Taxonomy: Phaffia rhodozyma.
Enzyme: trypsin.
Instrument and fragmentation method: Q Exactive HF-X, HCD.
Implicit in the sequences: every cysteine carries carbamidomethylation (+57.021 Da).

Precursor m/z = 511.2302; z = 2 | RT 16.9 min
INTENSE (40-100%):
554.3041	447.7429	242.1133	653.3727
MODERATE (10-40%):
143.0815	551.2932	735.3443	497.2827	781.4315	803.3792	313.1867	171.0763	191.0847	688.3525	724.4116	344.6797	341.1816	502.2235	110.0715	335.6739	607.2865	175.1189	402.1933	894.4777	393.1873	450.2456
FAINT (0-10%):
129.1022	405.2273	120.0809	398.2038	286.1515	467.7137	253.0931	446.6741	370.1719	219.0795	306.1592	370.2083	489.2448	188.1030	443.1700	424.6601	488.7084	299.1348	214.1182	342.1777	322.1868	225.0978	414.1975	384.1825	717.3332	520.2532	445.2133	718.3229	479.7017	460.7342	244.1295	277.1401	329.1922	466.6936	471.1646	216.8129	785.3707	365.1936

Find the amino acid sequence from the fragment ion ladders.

Taking the precursor at m/z 511.2302 with its charge of 2+, we get a neutral mass of 1020.446 Da.

y series, read from the C-terminus, starting from water plus a proton (19.018):
y1 175.1189: +156.1011 = R
y2 322.1868: +147.0679 = F
y3 450.2456: +128.0588 = Q
y4 551.2932: +101.0476 = T
y5 688.3525: +137.0593 = H
y6 803.3792: +115.0267 = D
Subtracting the last y ion from MH+: 218.07 = perhaps A + M(+15.99), or M + S (order unknown)

b ladder, starting at 1.007 for a proton, read from the N-terminus:
b2 219.0795: +218.0722 = perhaps A + M(+15.99), or M + S (order unknown)
b4 471.1646: +252.0851 = perhaps D + H (order unknown)

The steps fix (218.0722 Da)DHTQFR, where a mass stands for residues that they leave open.

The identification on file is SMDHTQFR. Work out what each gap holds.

Gap 218.0722 -> SM (218.073)
Its calculated mass is 1020.445 Da, and the precursor gives 1020.446.

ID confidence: high
Assigned peaks:
- 551.2932: y4
- 803.3792: y6
- 191.0847: a2
- 688.3525: y5
- 344.6797: y5^2
- 502.2235: precursor-18^2
- 110.0715: immonium H
- 335.6739: y5-18^2
- 175.1189: y1
- 402.1933: y6^2
- 393.1873: y6-18^2
- 450.2456: y3
- 120.0809: immonium F
- 467.7137: y7^2
- 219.0795: b2
- 443.1700: a4
- 322.1868: y2
- 471.1646: b4
- 785.3707: y6-18